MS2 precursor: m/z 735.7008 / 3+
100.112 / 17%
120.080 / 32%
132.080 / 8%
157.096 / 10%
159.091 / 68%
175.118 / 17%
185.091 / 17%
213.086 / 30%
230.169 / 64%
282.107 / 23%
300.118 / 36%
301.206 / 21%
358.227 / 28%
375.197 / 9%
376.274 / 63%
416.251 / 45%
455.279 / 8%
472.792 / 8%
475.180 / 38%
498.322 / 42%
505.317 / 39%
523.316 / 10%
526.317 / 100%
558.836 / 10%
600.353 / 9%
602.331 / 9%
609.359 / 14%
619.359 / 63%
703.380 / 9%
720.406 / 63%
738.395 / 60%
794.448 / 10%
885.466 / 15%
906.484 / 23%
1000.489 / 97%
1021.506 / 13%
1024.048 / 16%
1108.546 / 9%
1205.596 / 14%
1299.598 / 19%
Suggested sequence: [+229.1629]-AGPAPDFDPSDWTNEK[+229.1629] - 0.99
Mods: a TMT 6/10/11-plex tag on the N-terminus and a TMT 6/10/11-plex tag on K16 | Theoretical neutral mass: 2204.0792 Da | Mass error: +0.6 ppm | Explained intensity: 85% | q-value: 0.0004 | Protein: Glutathione S-transferase 2 (GSTM2, P20136) | Protein's organism: Gallus gallus | Residues the ladder does not order: P5-D6
Assigned peaks: 526.317 -> b4, 1000.489 -> b8, 159.091 -> W immonium, 230.169 -> tag ion, 619.359 -> y3, 376.274 -> y1, 720.406 -> y4, 738.395 -> b6, 498.322 -> a4, 505.317 -> y2, 475.180 -> int(PDFD), 300.118 -> int(DPS), 120.080 -> F immonium, 213.086 -> int(PD), 358.227 -> b2, 282.107 -> int(DPS-H2O), 906.484 -> y5, 301.206 -> b1, 1299.598 -> b11, 185.091 -> int(PS), 885.466 -> b7, 1205.596 -> y8, 1021.506 -> y6, 157.096 -> int(PS-CO), 602.331 -> y3-NH3, 1108.546 -> y7, 703.380 -> y4-NH3, 455.279 -> b3

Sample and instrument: The biological source of the sample is Gallus gallus. Experimental condition: strain: specific-pathogen-free chicken; material: bursa of Fabricius; fraction: 5. Enzyme: trypsin. Note that the data were acquired on Q Exactive Plus with HCD fragmentation.